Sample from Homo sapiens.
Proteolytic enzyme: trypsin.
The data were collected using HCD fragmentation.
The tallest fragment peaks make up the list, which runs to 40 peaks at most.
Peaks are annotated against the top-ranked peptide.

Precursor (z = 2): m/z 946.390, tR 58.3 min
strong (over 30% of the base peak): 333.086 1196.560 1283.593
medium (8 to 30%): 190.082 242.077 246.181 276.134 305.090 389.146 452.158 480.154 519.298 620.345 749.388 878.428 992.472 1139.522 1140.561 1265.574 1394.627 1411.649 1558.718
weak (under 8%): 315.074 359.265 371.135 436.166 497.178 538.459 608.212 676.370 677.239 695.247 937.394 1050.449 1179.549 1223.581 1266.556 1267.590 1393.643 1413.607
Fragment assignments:
246.181: y(2)+ +VK
359.265: y(3)+ +L
519.298: y(4)+ +C[Carbamidomethyl]
620.345: y(5)+ +T
749.388: y(6)+ +E
878.428: y(7)+ +E
992.472: y(8)+ +N
1196.560: y(10)+ +GF
1283.593: y(11)+ +S
1411.649: y(12)+ +Q
1558.718: y(13)+ +F
333.086: b(3)+ +DGC[Carbamidomethyl]
480.154: b(4)+ +F
608.212: b(5)+ +Q
695.247: b(6)+ +S
1265.574: y(11)-H2O+
1266.556: y(11)-NH3+
1393.643: y(12)-H2O+
1394.627: y(12)-NH3+
315.074: b(3)-H2O+
677.239: b(6)-H2O+
305.090: a(3)+
452.158: a(4)+
937.394: precursor-NH3++
276.134: int. FQ
436.166: int. C[Carbamidomethyl]FQ
Sequence: DGC[Carbamidomethyl]FQSGFNEETC[Carbamidomethyl]LVK selected as M+1 [0.90]
Elemental formula: C79H119N21O29S2; Protein's organism: Homo sapiens; Precursor neutral mass: 1890.765 Da (M+1 peak); Residues whose order the peaks leave open: D1-C3, G7-F8, V15-K16